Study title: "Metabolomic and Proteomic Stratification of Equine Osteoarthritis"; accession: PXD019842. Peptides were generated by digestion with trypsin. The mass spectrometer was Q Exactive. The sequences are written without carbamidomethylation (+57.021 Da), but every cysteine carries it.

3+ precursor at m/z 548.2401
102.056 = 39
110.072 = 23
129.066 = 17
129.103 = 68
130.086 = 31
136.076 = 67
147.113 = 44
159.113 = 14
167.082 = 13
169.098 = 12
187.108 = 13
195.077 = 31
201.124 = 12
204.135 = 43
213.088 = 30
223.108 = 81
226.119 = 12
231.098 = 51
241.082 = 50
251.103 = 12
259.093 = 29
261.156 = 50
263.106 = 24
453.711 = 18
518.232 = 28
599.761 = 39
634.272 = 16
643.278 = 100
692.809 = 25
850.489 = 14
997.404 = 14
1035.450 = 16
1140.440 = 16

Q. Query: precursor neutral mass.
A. A neutral mass of 1641.698 Da follows from (m/z − 1.00728) × 3.

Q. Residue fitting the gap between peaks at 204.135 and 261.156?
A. The distance between the peaks is 57.021, which fits the residue mass of glycine (G), 57.021.

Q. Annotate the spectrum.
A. a1 102.056, y1-H2O 129.103, y1-NH3 130.086, Y immonium 136.076, y1 147.113, y2-NH3 187.108, y2 204.135, internal SY-CO 223.108, a2 231.098, b2-H2O 241.082, internal SY 251.103, b2 259.093, y3 261.156, y8++ 453.711, y9++ 518.232, y10++ 599.761, y11-H2O++ 634.272, y11++ 643.278, y12++ 692.809, y9 1035.450

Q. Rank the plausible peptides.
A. EEVSYEERACEGGK (99%)

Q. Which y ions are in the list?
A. y1, y2, y3, y8, y9, y10, y11 and y12.

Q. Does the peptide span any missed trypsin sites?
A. The count is 1, after R8.